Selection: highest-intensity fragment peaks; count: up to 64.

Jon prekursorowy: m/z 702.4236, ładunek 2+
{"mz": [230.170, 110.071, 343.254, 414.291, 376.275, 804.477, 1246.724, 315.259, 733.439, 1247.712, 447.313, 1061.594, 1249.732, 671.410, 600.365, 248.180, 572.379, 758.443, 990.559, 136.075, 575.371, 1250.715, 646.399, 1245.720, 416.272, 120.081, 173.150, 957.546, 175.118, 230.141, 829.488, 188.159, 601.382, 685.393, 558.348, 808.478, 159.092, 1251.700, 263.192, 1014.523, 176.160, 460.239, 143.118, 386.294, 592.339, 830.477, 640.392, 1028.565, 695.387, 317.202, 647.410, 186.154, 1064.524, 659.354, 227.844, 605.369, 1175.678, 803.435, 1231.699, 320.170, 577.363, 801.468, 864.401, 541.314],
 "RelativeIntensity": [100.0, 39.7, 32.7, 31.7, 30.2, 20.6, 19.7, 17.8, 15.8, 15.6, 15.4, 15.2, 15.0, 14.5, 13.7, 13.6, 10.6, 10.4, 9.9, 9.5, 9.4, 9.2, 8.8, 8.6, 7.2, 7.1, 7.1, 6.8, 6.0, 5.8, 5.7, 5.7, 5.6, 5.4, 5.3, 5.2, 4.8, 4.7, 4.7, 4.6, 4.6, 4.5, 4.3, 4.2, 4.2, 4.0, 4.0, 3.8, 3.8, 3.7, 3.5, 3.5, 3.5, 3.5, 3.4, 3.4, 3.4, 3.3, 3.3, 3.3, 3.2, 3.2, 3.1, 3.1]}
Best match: [+229.1629]-LAWASAQAK[+229.1629], 99%
Elemental formula: C59[13C]8H108N14[15N]2O16
Mass error: -0.8 ppm
Explained intensity: 57%
Source protein: Prothrombin (F2, P00734)
Position in protein: 235-243
Species: Homo sapiens
Measured neutral mass: 1402.833 Da
Cleavage: one end was not made by the enzyme
Identified fragments: cleaved tag = 230.170; b1 = 343.254; b2 = 414.291; y1 = 376.275; y6 = 804.477; a1 = 315.259; y5 = 733.439; y2 = 447.313; y8 = 1061.594; b4 = 671.410; b3 = 600.365; a3 = 572.379; b5 = 758.443; y7 = 990.559; y3 = 575.371; b7 = 957.546; b6 = 829.488; y3-NH3 = 558.348; W immonium = 159.092; a2 = 386.294; b8 = 1028.565

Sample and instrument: Sample: Homo sapiens. The sample: material: vitreous humor. Digest: trypsin. Measured on Orbitrap Exploris 480 (HCD).